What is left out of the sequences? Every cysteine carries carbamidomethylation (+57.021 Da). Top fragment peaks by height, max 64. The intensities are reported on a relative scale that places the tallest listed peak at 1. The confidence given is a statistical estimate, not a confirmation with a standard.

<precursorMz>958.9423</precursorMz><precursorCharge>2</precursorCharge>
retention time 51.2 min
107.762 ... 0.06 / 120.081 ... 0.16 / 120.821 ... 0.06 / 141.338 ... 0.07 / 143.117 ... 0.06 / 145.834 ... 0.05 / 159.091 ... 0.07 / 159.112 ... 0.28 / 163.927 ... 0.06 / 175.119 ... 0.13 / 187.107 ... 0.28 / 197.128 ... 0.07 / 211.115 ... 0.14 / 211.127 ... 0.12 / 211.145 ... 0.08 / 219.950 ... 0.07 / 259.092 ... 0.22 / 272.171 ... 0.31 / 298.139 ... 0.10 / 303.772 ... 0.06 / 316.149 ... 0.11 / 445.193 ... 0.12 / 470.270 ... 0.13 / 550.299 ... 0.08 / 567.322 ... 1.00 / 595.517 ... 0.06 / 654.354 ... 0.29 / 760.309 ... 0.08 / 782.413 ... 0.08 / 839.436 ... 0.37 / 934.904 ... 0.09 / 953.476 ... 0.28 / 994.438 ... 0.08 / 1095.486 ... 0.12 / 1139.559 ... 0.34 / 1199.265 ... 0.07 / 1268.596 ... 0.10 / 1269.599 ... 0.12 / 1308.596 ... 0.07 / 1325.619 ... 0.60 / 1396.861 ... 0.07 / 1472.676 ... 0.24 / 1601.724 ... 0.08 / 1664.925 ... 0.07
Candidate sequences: {"SVEEFGEWNGQSPPTPR": "99%"}
Modifications: none; Chemical formula: C84H121N23O29; Calculated mass: 1915.8701 Da; Precursor error: -0.0 ppm; Share of listed intensity explained: 79%
Fragment matches:
107.762 ... 0.06 <unknown> / 120.081 ... 0.16 <imm F> / 120.821 ... 0.06 <unknown> / 141.338 ... 0.07 <unknown> / 143.117 ... 0.06 <unknown> / 145.834 ... 0.05 <unknown> / 159.091 ... 0.07 <imm W> / 159.112 ... 0.28 <a2> / 163.927 ... 0.06 <unknown> / 175.119 ... 0.13 <y1> / 187.107 ... 0.28 <b2> / 197.128 ... 0.07 <unknown> / 211.115 ... 0.14 <unknown> / 211.127 ... 0.12 <unknown> / 211.145 ... 0.08 <unknown> / 219.950 ... 0.07 <unknown> / 259.092 ... 0.22 <int(EE)> / 272.171 ... 0.31 <y2> / 298.139 ... 0.10 <b3-H2O> / 303.772 ... 0.06 <unknown> / 316.149 ... 0.11 <b3> / 445.193 ... 0.12 <b4> / 470.270 ... 0.13 <y4> / 550.299 ... 0.08 <y5-NH3> / 567.322 ... 1.00 <y5> / 595.517 ... 0.06 <unknown> / 654.354 ... 0.29 <y6> / 760.309 ... 0.08 <b7-H2O> / 782.413 ... 0.08 <y7> / 839.436 ... 0.37 <y8> / 934.904 ... 0.09 <unknown> / 953.476 ... 0.28 <y9> / 994.438 ... 0.08 <unknown> / 1095.486 ... 0.12 <unknown> / 1139.559 ... 0.34 <y10> / 1199.265 ... 0.07 <unknown> / 1268.596 ... 0.10 <y11> / 1269.599 ... 0.12 <y11 iso1> / 1308.596 ... 0.07 <y12-NH3> / 1325.619 ... 0.60 <y12> / 1396.861 ... 0.07 <unknown> / 1472.676 ... 0.24 <y13> / 1601.724 ... 0.08 <y14> / 1664.925 ... 0.07 <unknown>

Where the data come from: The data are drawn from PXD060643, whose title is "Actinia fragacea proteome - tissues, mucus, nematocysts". Source species: Actinia fragacea. Sample details: material: nematocysts; extract: SDT buffer protein extract, trypsin digest. Enzymatic digestion was performed using trypsin. Run on Q Exactive HF.